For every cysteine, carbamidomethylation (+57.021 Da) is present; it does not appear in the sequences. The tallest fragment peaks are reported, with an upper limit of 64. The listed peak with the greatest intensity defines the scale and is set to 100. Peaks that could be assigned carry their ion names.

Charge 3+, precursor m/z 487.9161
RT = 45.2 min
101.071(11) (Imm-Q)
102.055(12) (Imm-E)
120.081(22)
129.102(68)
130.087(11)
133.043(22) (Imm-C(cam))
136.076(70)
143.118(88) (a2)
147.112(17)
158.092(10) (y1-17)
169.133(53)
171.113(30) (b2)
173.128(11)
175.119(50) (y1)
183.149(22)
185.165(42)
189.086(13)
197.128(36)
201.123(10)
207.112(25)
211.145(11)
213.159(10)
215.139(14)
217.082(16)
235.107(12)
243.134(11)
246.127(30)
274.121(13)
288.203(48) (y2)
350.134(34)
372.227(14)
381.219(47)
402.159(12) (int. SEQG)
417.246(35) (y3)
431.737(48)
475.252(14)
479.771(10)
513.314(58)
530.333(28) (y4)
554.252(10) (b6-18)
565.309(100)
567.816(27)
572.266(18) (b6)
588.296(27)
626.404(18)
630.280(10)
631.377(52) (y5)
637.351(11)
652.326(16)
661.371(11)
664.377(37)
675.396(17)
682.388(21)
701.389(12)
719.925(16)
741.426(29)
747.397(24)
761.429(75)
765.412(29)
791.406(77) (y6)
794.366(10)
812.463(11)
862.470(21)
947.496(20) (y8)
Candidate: AVSEQGVCTLEIR
Confidence: 0.99
PTMs: only the fixed ones
Precursor error: -2.0 ppm
Cleavages seen: 9 of 12
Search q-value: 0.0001

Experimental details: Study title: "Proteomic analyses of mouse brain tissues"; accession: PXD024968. Organism: Mus musculus. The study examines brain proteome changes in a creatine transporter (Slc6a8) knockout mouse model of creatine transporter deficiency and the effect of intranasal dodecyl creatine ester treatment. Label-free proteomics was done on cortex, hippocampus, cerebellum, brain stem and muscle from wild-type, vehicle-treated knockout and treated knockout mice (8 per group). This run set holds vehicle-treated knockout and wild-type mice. Digestion: trypsin. The measurements used Q Exactive HF as the mass spectrometer and HCD for fragmentation.